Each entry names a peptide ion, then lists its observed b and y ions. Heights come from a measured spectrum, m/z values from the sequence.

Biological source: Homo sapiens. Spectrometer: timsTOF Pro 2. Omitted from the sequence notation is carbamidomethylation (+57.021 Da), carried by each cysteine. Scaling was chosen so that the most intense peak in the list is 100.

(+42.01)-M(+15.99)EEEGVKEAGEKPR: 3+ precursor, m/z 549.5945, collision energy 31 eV
272.172 45 y2
329.188 51 y6^2+
400.267 26 y3
448.138 13 b3
457.756 56 y8^2+
507.291 46 y9^2+
529.309 38 y4
535.801 36 y10^2+
586.331 23 y5
600.323 46 y11^2+
657.368 61 y6
664.844 42 y12^2+
729.365 100 y13^2+
786.410 22 y7
914.505 10 y8
1013.574 5 y9
1199.638 14 y11

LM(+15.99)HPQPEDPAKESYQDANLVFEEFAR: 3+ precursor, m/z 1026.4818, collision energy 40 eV
398.186 28 b3
798.378 5 y6
897.446 100 y7
941.917 46 b16^2+
964.419 33 b8
973.468 51 y16^2+
1057.513 51 y18^2+
1195.611 27 y10

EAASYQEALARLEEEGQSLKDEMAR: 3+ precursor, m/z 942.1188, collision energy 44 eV
272.124 77 b3
359.156 100 b4
377.197 99 y3
567.782 35 y10^2+
621.266 90 y5
650.278 39 b6
716.857 58 b13^2+
749.361 100 y6
862.445 81 y7
949.477 10 y8
963.442 68 b9
1023.518 77 y18^2+
1088.039 29 y19^2+
1152.068 77 y20^2+

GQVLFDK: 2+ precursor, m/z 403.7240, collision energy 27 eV
262.140 63 y2
285.156 35 b3
409.208 46 y3
522.292 100 y4
621.361 82 y5

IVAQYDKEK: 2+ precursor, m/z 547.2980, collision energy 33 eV
404.250 58 y3
519.277 45 y4
682.341 45 y5
690.346 76 b6
810.399 94 y6
881.436 100 y7
947.483 62 b8
980.505 42 y8

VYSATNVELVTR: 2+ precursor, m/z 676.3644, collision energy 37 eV
263.139 85 b2
276.167 55 y2
350.171 44 b3
375.235 100 y3
488.319 90 y4
522.256 43 b5
617.362 57 y5
636.299 64 b6
716.430 53 y6
735.367 45 b7
830.473 61 y7
931.521 53 y8
977.494 34 b9
1002.558 80 y9
1089.590 73 y10
1252.653 82 y11